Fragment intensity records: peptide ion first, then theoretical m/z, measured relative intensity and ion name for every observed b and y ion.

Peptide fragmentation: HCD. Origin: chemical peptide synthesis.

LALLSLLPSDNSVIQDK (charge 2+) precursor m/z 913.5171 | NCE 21
```
147.113;0.02 = y1+
262.140;0.03 = y2+
298.213;0.08 = b3+
390.198;0.03 = y3+
411.297;0.03 = b4+
498.329;0.09 = b5+
503.282;0.05 = y4+
611.413;0.36 = b6+
724.497;0.35 = b7+
764.914;0.03 = y14++
821.457;0.02 = y15++
1102.537;1.00 = y10+
1215.622;0.19 = y11+
1328.706;0.07 = y12+
1415.738;0.08 = y13+
```

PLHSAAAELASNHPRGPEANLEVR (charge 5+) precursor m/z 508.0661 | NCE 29
```
174.605;0.03 = b3++
175.119;0.13 = y1+
211.144;0.04 = b2+
218.121;0.19 = b4++
253.640;0.42 = b5++
258.661;0.05 = y4++
274.187;0.52 = y2+
289.158;0.43 = b6++
324.677;0.18 = b7++
348.203;0.22 = b3+
389.198;0.25 = b8++
403.230;0.34 = y3+
413.226;0.03 = y11+++
435.235;0.17 = b4+
445.740;0.07 = b9++
458.913;0.06 = y12+++
481.259;0.05 = b10++
492.759;0.03 = y9++
496.927;0.07 = y13+++
506.272;0.24 = b5+
516.314;0.17 = y4+
525.938;0.23 = y14+++
537.278;0.03 = b16+++
549.617;0.71 = y15+++
577.309;0.43 = b6+
581.796;0.03 = b12++
587.311;0.82 = y16+++
612.643;0.06 = b18+++
619.336;1.00 = y11++
630.326;0.49 = y17+++
636.322;0.11 = b19+++
648.346;0.34 = b7+
654.005;0.41 = y18+++
674.336;0.23 = b20+++
677.684;0.17 = y19+++
687.865;0.20 = y12++
701.394;0.07 = y6+
744.887;0.12 = y13++
777.389;0.22 = b8+
788.403;0.30 = y14++
823.922;0.36 = y15++
880.464;0.11 = y16++
944.985;0.04 = y17++
```

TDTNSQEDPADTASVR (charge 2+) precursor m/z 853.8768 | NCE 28
```
175.119;0.08 = y1+
217.082;0.11 = b2+
274.187;0.03 = y2+
318.130;0.06 = b3+
361.219;0.11 = y3+
432.173;0.10 = b4+
432.257;0.09 = y4+
519.205;0.11 = b5+
533.304;0.17 = y5+
647.263;0.04 = b6+
648.331;0.11 = y6+
695.316;0.03 = y13++
719.368;0.05 = y7+
745.840;0.05 = y14++
776.306;0.06 = b7+
816.421;1.00 = y8+
891.333;0.12 = b8+
931.448;0.50 = y9+
1060.491;0.50 = y10+
1188.549;0.23 = y11+
1275.581;0.26 = y12+
1389.624;0.05 = y13+
```

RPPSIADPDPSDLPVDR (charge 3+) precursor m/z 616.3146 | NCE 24
```
175.119;0.04 = y1+
243.637;0.06 = y4++
254.161;0.02 = b2+
276.169;0.01 = b5++
300.179;0.01 = y5++
311.687;0.01 = b6++
369.201;0.06 = b7++
417.727;0.02 = b8++
438.246;0.02 = b4+
449.735;1.00 = y8++
475.241;0.06 = b9++
486.267;0.37 = y4+
507.249;0.01 = y9++
523.767;0.05 = b10++
551.330;0.05 = b5+
555.775;0.16 = y10++
567.283;0.03 = b11++
599.351;0.11 = y5+
613.288;0.02 = y11++
622.367;0.10 = b6+
624.796;0.07 = b12++
681.338;0.04 = b13++
714.378;0.12 = y6+
737.394;0.48 = b7+
801.410;0.16 = y7+
898.463;0.33 = y8+
949.474;0.46 = b9+
1013.490;0.02 = y9+
1046.526;0.14 = b10+
1110.543;0.01 = y10+
```

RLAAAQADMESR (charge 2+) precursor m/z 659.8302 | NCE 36
```
175.119;0.25 = y1+
262.151;0.76 = y2+
270.192;0.04 = b2+
306.185;0.04 = b6++
341.230;0.03 = b3+
341.703;0.03 = b7++
391.194;0.02 = y3+
399.217;0.04 = b8++
412.267;0.04 = b4+
483.304;0.09 = b5+
522.234;0.71 = y4+
611.362;0.12 = b6+
637.261;0.05 = y5+
682.399;0.06 = b7+
708.298;0.07 = y6+
797.426;1.00 = b8+
836.357;0.06 = y7+
907.394;0.11 = y8+
928.467;0.13 = b9+
978.431;0.11 = y9+
1049.468;0.27 = y10+
1057.510;0.33 = b10+
1144.542;0.06 = b11+
1162.552;0.25 = y11+
```

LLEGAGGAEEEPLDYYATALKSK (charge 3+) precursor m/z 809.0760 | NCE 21
```
147.113;0.01 = y1+
227.175;1.00 = b2+
234.145;0.05 = y2+
356.218;0.32 = b3+
362.240;0.04 = y3+
413.239;0.08 = b4+
441.258;0.02 = y8++
475.324;0.03 = y4+
484.277;0.25 = b5+
522.790;0.04 = y9++
541.298;0.08 = b6+
546.361;0.04 = y5+
580.303;0.03 = y10++
598.320;0.04 = b7+
647.409;0.05 = y6+
669.357;0.06 = b8+
685.372;0.16 = y12++
718.446;0.08 = y7+
749.893;0.08 = y13++
798.399;0.04 = b9+
814.414;0.13 = y14++
878.936;0.19 = y15++
881.509;0.04 = y8+
914.454;0.10 = y16++
927.442;0.02 = b10+
942.965;0.23 = y17++
971.476;0.73 = y18++
1006.994;0.15 = y19++
1035.505;0.58 = y20++
1044.572;0.04 = y9+
1056.484;0.05 = b11+
1100.026;0.75 = y21++
1156.568;0.05 = y22++
1159.599;0.03 = y10+
1266.621;0.01 = b13+
1369.736;0.07 = y12+
1381.648;0.02 = b14+
1498.779;0.01 = y13+
```

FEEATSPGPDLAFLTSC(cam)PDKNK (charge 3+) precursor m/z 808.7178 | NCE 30
```
147.113;0.03 = y1+
261.156;0.13 = y2+
277.118;0.80 = b2+
389.251;0.11 = y3+
406.161;0.34 = b3+
424.700;0.01 = y7++
475.224;0.01 = y8++
477.198;0.11 = b4+
504.278;0.01 = y4+
531.766;0.01 = y9++
578.246;0.03 = b5+
601.330;0.20 = y5+
605.300;0.01 = y10++
665.278;0.02 = b6+
697.361;0.02 = y12++
761.361;0.07 = y6+
803.401;0.13 = y14++
831.911;0.12 = y15++
848.393;0.09 = y7+
880.438;1.00 = y16++
923.954;0.26 = y17++
949.441;0.17 = y8+
974.478;0.09 = y18++
1009.996;0.06 = y19++
1031.432;0.01 = b10+
1062.525;0.10 = y9+
1074.518;0.07 = y20++
1139.039;0.01 = y21++
1139.520;0.01 = b21++
1209.593;0.14 = y10+
1280.630;0.12 = y11+
1362.621;0.01 = b13+
1393.714;0.05 = y12+
1605.794;0.02 = y14+
1662.816;0.02 = y15+
1759.868;0.02 = y16+
```